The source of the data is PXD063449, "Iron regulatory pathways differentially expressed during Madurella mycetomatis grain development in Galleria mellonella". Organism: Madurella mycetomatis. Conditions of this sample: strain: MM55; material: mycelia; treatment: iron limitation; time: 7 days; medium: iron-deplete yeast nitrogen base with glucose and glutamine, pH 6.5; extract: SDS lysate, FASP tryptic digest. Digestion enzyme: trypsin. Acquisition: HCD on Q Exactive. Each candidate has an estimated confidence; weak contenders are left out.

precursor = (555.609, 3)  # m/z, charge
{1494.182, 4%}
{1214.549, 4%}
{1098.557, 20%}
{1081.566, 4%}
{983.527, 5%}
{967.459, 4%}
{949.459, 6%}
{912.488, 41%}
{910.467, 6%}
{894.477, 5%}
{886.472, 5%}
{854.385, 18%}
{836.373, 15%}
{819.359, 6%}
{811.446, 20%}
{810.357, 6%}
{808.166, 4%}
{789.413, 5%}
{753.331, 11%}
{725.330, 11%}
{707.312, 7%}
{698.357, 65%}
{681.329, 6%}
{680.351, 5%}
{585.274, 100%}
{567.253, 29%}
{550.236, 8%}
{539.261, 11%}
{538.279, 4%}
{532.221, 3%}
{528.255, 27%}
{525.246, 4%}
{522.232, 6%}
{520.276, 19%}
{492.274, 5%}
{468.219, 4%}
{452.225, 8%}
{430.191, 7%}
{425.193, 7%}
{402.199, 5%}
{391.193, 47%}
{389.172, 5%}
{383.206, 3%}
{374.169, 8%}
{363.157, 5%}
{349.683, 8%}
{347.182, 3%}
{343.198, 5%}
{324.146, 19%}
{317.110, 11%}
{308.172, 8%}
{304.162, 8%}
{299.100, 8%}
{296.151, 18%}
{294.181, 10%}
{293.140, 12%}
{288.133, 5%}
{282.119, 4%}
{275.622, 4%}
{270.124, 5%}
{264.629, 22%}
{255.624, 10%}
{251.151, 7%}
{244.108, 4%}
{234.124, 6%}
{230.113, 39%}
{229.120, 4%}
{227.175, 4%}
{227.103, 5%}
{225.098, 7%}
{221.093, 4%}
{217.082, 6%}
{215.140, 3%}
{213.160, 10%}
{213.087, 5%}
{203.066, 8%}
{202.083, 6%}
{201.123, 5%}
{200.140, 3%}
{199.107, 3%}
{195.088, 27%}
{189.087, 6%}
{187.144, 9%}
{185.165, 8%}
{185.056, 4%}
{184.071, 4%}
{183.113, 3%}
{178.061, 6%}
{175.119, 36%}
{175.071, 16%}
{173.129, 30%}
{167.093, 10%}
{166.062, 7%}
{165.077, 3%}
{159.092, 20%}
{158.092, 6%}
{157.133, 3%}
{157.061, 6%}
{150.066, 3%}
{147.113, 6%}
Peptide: DSNIHWTILGHSER
Certainty: 99%
Alternative assignments: none in contention
PTMs: none; Monoisotopic mass: 1663.8067 Da; Share of listed intensity explained: 71%; From protein: Triosephosphate isomerase (MMYC01_206675, A0A175VY52); Protein positions: 85-98; Neutral mass: 1663.805 Da; Stretches of unproven order: D1-S2
Annotated peaks: 158.092 y1-NH3, 159.092 imm(W), 167.093 internal-GH-CO, 175.071 a2, 175.119 y1, 184.071 internal-SN-H2O, 185.056 b2-H2O, 187.144 internal-TI-CO, 189.087 internal-SE-CO, 195.088 internal-GH, 202.083 internal-SN, 203.066 b2, 215.140 internal-TI, 217.082 internal-SE, 225.098 internal-HS, 227.175 internal-IL, 251.151 internal-IH, 255.624 y4-H2O^2, 264.629 y4^2, 270.124 internal-WT-H2O, 282.119 internal-GHS, 288.133 internal-WT, 293.140 y5^2, 296.151 internal-HW-CO, 299.100 b3-H2O, 304.162 y2, 308.172 internal-LGH, 317.110 b3, 324.146 internal-HW, 349.683 y6^2, 374.169 y3-NH3, 391.193 y3, 402.199 a4, 425.193 internal-HWT, 430.191 b4, 452.225 internal-SNIH, 528.255 y4, 538.279 internal-IHWT, 539.261 a5, 567.253 b5, 585.274 y5, 680.351 y6-H2O, 681.329 b12^2, 698.357 y6, 753.331 b6, 811.446 y7, 836.373 b7-H2O, 854.385 b7, 894.477 y8-H2O, 912.488 y8, 949.459 b8-H2O, 967.459 b8, 1098.557 y9